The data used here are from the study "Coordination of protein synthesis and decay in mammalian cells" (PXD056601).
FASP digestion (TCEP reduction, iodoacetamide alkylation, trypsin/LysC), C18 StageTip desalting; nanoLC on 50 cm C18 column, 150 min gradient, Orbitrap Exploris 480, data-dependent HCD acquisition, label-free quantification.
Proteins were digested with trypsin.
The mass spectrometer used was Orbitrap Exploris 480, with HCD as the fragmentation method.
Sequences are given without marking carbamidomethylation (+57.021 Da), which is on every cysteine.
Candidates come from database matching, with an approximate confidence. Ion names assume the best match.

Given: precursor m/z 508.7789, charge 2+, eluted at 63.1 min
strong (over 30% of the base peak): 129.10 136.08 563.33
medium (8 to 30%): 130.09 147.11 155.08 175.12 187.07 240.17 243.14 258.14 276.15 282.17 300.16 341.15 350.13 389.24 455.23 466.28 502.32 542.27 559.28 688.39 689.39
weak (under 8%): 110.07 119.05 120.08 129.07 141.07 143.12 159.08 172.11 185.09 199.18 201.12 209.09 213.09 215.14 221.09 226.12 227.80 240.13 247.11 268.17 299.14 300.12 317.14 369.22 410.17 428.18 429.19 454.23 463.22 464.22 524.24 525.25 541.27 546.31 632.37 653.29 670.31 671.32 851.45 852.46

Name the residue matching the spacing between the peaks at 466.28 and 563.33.
The gap amounts to 97.05; the matching residue is proline (P) at residue mass 97.05.

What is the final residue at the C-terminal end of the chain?
It is arginine (R).

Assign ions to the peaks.
175.12 y1, 369.22 y3, 466.28 y4, 563.33 y5, 282.17 y5^2, 187.07 b2, 341.15 b4, 454.23 b5, 546.31 y5-NH3, 159.08 a2, 268.17 internal-PGI

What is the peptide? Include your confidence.
ADPGIPPPPR (99%)
Looks chimeric with: KNPDSQYGELIEK [z=3] - 147.11 y1, 276.15 y2, 389.24 y3, 455.23 b4, 502.32 y4, 670.31 b6, 688.39 y6, 851.45 y7